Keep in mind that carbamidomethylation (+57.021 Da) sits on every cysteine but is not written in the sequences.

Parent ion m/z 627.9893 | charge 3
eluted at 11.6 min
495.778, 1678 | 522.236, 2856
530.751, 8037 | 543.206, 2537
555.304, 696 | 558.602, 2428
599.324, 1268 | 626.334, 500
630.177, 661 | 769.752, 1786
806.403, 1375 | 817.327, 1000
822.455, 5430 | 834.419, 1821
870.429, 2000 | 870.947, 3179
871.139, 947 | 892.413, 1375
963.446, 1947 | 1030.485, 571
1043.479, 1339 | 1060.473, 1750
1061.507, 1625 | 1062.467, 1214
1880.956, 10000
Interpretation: AAGAQRAPVPADSNSGVGEK [probable]
Mods: none; Elemental formula: C77H128N26O29; Precursor error: +6.4 ppm; Protein match: Uncharacterized protein (CHLRE_02g077200v5, A0A2K3E093)
Assignments: 530.751 [y11++] | 822.455 [b9] | 522.236 [y11-NH3++] | 870.429 [y18++] | 963.446 [y10] | 1060.473 [y11] | 495.778 [b11++] | 806.403 [y16++] | 892.413 [y9] | 1043.479 [y11-NH3] | 555.304 [b6] | 626.334 [b7]

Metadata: Sample: Chlamydomonas reinhardtii. Sample conditions: material: purified mitochondria; extract: immunoprecipitation eluate. The proteins were cleaved with trypsin. Measured on Q Exactive.